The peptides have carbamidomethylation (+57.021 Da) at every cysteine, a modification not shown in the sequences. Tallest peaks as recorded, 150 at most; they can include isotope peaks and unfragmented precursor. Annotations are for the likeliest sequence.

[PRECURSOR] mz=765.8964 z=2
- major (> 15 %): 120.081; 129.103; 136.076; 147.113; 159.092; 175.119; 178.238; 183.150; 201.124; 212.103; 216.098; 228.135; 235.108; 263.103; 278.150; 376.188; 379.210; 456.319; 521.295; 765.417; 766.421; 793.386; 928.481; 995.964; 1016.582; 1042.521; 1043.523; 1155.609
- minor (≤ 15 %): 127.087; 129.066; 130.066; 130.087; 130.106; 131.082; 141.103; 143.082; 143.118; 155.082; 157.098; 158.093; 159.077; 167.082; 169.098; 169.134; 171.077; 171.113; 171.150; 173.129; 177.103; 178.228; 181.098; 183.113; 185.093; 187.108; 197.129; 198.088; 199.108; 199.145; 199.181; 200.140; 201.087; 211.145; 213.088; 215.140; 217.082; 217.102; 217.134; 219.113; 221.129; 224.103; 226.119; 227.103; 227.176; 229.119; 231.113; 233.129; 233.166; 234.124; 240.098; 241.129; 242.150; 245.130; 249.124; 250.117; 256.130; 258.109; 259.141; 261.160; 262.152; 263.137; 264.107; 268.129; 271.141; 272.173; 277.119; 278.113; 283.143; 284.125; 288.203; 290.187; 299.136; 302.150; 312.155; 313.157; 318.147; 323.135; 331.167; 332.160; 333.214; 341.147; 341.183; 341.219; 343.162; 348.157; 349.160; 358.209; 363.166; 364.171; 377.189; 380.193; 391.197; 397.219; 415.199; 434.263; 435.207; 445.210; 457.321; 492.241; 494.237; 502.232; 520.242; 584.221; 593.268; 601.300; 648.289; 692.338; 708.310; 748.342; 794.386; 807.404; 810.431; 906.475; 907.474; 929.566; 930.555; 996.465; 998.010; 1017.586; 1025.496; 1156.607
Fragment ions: {"147.11": "y1 +K", "333.21": "y3 +SV", "434.26": "y4 +T", "521.30": "y5 +S", "928.48": "y8 +YPF", "1042.52": "y9 +N", "1155.61": "y10 +L", "263.10": "b2 +DF", "376.19": "b3 +L", "129.10": "y1-H2O", "130.09": "y1-NH3", "1025.50": "y9-NH3", "235.11": "a2", "332.16": "PFS internal", "341.22": "LLN internal", "391.20": "LNY internal", "520.24": "PFSTS internal", "120.08": "immonium F", "136.08": "immonium Y", "130.11": "y1-H2O isotope", "264.11": "b2 isotope", "377.19": "b3 isotope", "1043.52": "y9 isotope", "1156.61": "y10 isotope"}
Peptide: DFLLNYPFSTSVK (99%)
Calculated monoisotopic mass: 1529.7766 Da
Bonds covered: 8 of 12
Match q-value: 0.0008
Species: Homo sapiens
Observed mass: 1529.778 Da
Order taken from the database: D1-F2, Y6-F8, S11-V12

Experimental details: The analysed material came from Homo sapiens. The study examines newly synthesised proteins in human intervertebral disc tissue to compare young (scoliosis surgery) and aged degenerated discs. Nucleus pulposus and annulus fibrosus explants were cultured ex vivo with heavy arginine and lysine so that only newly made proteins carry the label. Disc explants cultured 7 days in hypoxia with Arg6/Lys4 SILAC medium; pulverised, GuHCl extraction, ethanol precipitation, TCEP/iodoacetamide, Trypsin/LysC digestion; nanoLC C18 50 cm, Orbitrap Fusion Lumos positive DDA HCD. Experimental condition: material: nucleus pulposus; treatment: ex vivo explant culture with heavy arginine and lysine in hypoxia (1% oxygen); time: 7 days; medium: arginine- and lysine-free alpha-MEM with 10% dialysed FBS, Arg6 and Lys4. Proteins were digested with trypsin. Spectra were recorded on Orbitrap Fusion Lumos using HCD fragmentation.